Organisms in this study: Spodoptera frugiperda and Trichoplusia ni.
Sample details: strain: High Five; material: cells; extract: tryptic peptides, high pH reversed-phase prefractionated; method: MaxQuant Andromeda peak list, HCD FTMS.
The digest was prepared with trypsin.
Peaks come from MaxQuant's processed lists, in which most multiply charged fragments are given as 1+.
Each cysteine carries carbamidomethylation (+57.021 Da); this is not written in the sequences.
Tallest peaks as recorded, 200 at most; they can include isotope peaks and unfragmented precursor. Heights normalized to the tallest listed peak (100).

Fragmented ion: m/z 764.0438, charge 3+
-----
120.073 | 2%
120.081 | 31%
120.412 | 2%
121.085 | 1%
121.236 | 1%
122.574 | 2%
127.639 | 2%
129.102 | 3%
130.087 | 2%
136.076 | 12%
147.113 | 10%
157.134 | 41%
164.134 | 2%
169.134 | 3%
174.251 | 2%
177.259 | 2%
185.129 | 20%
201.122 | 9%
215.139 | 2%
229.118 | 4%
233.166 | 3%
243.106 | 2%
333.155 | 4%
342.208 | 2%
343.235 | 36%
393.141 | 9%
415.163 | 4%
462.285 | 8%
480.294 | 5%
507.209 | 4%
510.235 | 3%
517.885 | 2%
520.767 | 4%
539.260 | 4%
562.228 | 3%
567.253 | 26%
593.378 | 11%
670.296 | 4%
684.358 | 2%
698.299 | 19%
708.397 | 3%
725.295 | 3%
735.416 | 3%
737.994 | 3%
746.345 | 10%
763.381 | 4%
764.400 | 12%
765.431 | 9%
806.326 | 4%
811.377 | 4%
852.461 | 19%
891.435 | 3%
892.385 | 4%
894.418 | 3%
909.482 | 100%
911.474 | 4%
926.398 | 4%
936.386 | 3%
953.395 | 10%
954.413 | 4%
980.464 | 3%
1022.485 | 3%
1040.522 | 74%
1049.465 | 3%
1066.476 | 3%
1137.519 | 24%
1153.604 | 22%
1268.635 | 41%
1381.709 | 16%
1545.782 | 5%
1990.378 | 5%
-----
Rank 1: ALFGQNDYIDIMGSGDLHPVK
Chance of being right: 99%
Calculated monoisotopic mass: 2289.1100 Da
Mass error: -0.2 ppm
Intensity explained: 74%
Protein match: Large ribosomal subunit protein mL51 (LOC113492582, A0A7E5VC80)
Residues: 71-91
Taxon: Trichoplusia ni
Measured neutral mass: 2289.110 Da
Fragment ions: 120.081 -> imm(F), 121.085 -> imm(F) isotope, 129.102 -> y1-H2O, 130.087 -> y1-NH3, 136.076 -> imm(Y), 147.113 -> y1, 157.134 -> a2, 185.129 -> b2, 201.122 -> int(ID-CO), 229.118 -> int(ID), 333.155 -> int(FGQ), 343.235 -> y3, 393.141 -> int(NDY), 462.285 -> y4-H2O, 480.294 -> y4, 507.209 -> int(DYID), 520.767 -> y10^2+, 593.378 -> y5, 708.397 -> y6, 746.345 -> b7, 852.461 -> y8, 892.385 -> b8-NH3, 909.482 -> y9, 1022.485 -> b9, 1040.522 -> y10, 1137.519 -> b10, 1153.604 -> y11, 1268.635 -> y12, 1381.709 -> y13